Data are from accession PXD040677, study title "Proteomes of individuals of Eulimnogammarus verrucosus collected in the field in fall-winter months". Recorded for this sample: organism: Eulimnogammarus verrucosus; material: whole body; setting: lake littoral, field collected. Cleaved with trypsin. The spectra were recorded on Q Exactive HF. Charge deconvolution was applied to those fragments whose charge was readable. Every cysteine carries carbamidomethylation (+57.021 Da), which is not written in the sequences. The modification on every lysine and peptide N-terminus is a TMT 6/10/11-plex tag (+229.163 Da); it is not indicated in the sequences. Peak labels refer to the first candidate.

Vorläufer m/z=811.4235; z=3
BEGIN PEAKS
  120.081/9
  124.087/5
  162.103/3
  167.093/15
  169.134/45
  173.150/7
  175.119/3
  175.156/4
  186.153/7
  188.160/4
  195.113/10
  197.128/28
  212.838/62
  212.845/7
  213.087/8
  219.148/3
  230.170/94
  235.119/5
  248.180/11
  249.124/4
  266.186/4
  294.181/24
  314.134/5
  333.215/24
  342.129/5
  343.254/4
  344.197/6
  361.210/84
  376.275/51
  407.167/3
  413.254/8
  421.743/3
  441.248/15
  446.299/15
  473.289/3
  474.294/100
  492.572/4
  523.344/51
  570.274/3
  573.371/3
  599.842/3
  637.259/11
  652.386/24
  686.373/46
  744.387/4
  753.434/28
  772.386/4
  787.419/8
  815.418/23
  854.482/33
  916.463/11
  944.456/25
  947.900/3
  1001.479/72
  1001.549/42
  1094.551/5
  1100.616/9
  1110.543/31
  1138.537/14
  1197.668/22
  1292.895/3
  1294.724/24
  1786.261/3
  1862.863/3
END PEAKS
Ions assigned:
y1 +K 376.275
y2 +F 523.344
y3 +E 652.386
y4 +T 753.434
y5 +T 854.482
y6 +F 1001.549
y7 +V 1100.616
y8 +P 1197.668
y9 +P 1294.724
b1 +M 361.210
b2 +I 474.294
b4 +PD 686.373
b5 +E 815.418
b6 +E 944.456
b7 +G 1001.479
b8 +H 1138.537
a1 333.215
a2 446.299
a5 787.419
a6 916.463
a8 1110.543
PV-CO internal 169.134
PP internal 195.113
PV internal 197.128
PD internal 213.087
HP internal 235.119
FT internal 249.124
PPV internal 294.181
PDE internal 342.129
PVF internal 344.197
PPVF internal 441.248
immonium F 120.081
whole tag 230.170
Likeliest peptide: MIPDEEGHPPVFTTEFK - 0.99
Elemental formula: C106[13C]8H172N22[15N]2O32S | Monoisotopic mass: 2431.2499 Da | Precursor mass error: -0.5 ppm | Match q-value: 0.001 | Observed mass: 2431.249 Da | Residues whose order the peaks leave open: P3-D4